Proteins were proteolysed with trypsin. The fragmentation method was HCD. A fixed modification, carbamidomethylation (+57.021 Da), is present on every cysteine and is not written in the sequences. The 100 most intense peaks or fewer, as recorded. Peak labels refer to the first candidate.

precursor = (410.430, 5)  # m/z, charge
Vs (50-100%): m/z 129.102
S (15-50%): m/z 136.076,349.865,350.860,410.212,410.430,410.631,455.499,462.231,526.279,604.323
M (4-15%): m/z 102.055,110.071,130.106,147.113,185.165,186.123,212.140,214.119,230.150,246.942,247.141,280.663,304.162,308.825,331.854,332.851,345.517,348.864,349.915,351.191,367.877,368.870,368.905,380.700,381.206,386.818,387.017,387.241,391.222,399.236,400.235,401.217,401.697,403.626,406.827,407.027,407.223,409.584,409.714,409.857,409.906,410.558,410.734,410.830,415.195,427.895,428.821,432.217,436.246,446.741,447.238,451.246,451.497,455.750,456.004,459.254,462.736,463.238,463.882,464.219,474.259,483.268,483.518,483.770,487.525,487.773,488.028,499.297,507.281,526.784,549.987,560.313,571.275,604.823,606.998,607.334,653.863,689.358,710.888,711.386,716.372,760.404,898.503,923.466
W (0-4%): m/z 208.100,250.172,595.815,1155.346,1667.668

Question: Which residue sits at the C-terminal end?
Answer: R = arginine.

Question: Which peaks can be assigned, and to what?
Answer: Imm-E 102.06; Imm-Y 136.08; y3-NH3^2+ 208.10; b2-H2O 212.14; b2 230.15; y4^2+ 280.66; y2 304.16; y6^2+ 380.70; internal GNKV 399.24; b4 401.22; prec-H2O^5+ 406.83; prec-NH3^5+ 407.03; prec^5+ 410.43; prec^5+ M+1 410.63; prec^5+ M+2 410.83; y3-NH3 415.20; y3 432.22; y11^3+ 436.25; y7^2+ 462.23; y7^2+ M+1 462.74; y7^2+ M+2 463.24; y12^3+ 474.26; b10^2+ 499.30; y13^3+ 507.28; y8^2+ 526.28; y8^2+ M+1 526.78; y14^3+ 549.99; y4 560.31; y10-NH3^2+ 595.82; y10^2+ 604.32; y10^2+ M+1 604.82; y16^3+ 607.00; y16^3+ M+1 607.33; y11^2+ 653.86; y5 689.36; y12^2+ 710.89; y12^2+ M+1 711.39; y6 760.40; b9 898.50; y7 923.47

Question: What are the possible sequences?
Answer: TKGNKVNVGVKYAEKQER
P(correct): 0.99

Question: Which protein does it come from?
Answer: Calponin-1 (CNN1, P51911), residues 133 to 150.

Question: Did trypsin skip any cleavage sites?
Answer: Yes: after K2, K5, K11 and K15 (4 in all).

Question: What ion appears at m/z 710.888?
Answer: m/z 710.888 is due to y12^2+, that is, the last 12 residues (NVGVKYAEKQER), charge 2+.